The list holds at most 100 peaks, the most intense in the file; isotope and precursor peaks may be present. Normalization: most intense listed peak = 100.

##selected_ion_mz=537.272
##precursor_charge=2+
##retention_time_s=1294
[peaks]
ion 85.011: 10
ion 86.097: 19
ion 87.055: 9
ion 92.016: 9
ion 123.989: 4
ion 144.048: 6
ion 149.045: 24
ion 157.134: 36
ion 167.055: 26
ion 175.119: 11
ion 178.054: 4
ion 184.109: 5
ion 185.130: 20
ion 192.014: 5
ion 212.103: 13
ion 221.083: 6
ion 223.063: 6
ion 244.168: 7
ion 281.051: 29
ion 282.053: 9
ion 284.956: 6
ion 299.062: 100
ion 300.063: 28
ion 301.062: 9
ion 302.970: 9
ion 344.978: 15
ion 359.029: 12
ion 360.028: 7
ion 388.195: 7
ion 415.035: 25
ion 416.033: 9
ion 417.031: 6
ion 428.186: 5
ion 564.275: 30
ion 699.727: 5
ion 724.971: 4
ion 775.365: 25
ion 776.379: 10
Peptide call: ALNPNPYER (prob. 98%)
Modifications: none; Formula: C47H72N14O15; Monoisotopic mass: 1072.5302 Da; Share of listed intensity explained: 28%; Backbone bonds with an ion: 4 of 8; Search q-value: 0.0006; Species: Streptococcus pneumoniae; Residues the ladder does not order: A1-L2, P4-N5, P6-E8
Marked peaks: 86.097 [Imm-L/I]; 87.055 [Imm-N]; 157.134 [a2]; 175.119 [y1]; 185.130 [b2]; 388.195 [y6^2]; 564.275 [y4]; 775.365 [y6]

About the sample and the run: The sample was obtained from Streptococcus pneumoniae TIGR4. The study checks for ribosomal protein bL27 and its N-terminal processing in purified 70S ribosomes of Streptococcus pneumoniae. Ribosomes from wild-type TIGR4 are compared with those from a TIGR4 mutant lacking the Prp protease, one run each. For digestion, trypsin was used. For these measurements the instrument was Q Exactive HF.